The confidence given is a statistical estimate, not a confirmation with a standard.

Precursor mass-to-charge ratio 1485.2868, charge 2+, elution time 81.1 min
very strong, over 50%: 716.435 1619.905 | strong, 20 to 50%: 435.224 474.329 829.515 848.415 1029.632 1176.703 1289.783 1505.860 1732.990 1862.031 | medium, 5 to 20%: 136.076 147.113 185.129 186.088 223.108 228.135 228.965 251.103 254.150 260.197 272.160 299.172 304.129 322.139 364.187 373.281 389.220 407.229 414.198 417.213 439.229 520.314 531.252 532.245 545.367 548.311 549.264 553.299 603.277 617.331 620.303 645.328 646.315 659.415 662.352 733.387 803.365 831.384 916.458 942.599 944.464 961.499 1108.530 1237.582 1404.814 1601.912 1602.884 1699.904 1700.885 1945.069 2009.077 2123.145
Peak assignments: 147.113 is y1 +K, 260.197 is y2 +L, 373.281 is y3 +L, 474.329 is y4 +T, 545.367 is y5 +A, 659.415 is y6 +N, 716.435 is y7 +G, 829.515 is y8 +I, 942.599 is y9 +L, 1029.632 is y10 +S, 1176.703 is y11 +F, 1289.783 is y12 +L, 1404.814 is y13 +D, 1505.860 is y14 +T, 1619.905 is y15 +N, 1732.990 is y16 +I, 1862.031 is y17 +E, 2009.077 is y18 +M(+15.99), 185.129 is b2 +IA, 272.160 is b3 +S, 435.224 is b4 +Y, 548.311 is b5 +L, 662.352 is b6 +N, 733.387 is b7 +A, 848.415 is b8 +D, 961.499 is b9 +L, 1108.530 is b10 +M(+15.99), 1237.582 is b11 +E, 1602.884 is y15-NH3, 1945.069 is y18-CH4SO, 254.150 is b3-H2O, 417.213 is b4-H2O, 645.328 is b6-NH3, 831.384 is b8-NH3, 407.229 is a4, 520.314 is a5, 186.088 is NA internal, 223.108 is SY-CO internal, 228.135 is LN internal, 251.103 is SY internal, 299.172 is LNA internal, 304.129 is ASY-H2O internal, 322.139 is ASY internal, 364.187 is SYL internal, 414.198 is LNAD internal, 136.076 is imm Y
Best hit: IASYLNADLM(+15.99)EINTDLFSLIGNATLLK, probability 0.99
Elemental formula: C133H217N31O43S | Precursor error: +4.1 ppm | Share of listed intensity explained: 84% | Bonds covered: 25 of 26 | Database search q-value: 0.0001 | Precursor neutral mass: 2968.559 Da

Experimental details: Sample details: organism: Metallosphaera javensis; material: whole cells; treatment: none (host monoculture). Proteolysis was carried out with trypsin. Peptides were fragmented with HCD and the spectra were recorded on Orbitrap Exploris 480.